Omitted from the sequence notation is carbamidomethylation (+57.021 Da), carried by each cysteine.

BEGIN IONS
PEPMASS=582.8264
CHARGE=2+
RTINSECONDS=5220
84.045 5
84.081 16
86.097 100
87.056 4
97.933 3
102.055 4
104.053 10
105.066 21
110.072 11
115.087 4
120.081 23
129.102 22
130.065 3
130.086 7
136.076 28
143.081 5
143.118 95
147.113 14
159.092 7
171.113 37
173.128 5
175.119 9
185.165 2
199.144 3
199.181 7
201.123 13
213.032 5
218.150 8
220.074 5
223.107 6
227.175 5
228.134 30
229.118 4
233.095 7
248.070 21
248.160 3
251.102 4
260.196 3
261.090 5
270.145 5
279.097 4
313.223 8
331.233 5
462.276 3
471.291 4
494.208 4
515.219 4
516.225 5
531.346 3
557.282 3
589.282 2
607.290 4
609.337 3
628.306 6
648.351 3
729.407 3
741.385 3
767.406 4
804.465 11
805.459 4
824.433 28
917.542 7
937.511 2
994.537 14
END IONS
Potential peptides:
1) AVGIGGTFMIAK | almost certain
Mods: none
Monoisotopic mass: 1163.6373 Da
Precursor error: +0.8 ppm
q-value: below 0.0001
Organism: Nematostella vectensis
Neutral mass: 1163.638 Da
Peak assignments:
K-NH3 immonium 84.08
L/I immonium 86.10
M immonium 104.05
F immonium 120.08
y(1)-H2O 129.10
y(1)-NH3 130.09
a(2) 143.12
y(1) 147.11
b(2) 171.11
y(2)-NH3 201.12
y(2) 218.15
b(3) 228.13
y(3)-H2O 313.22
y(3) 331.23
y(4) 462.28
y(5) 609.34
y(7) 767.41
y(8) 824.43
y(9) 937.51
y(10) 994.54

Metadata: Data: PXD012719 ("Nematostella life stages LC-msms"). The sample is from Nematostella vectensis. Peptides were produced with trypsin as the protease. Tandem mass spectra were obtained on Q Exactive by means of HCD fragmentation.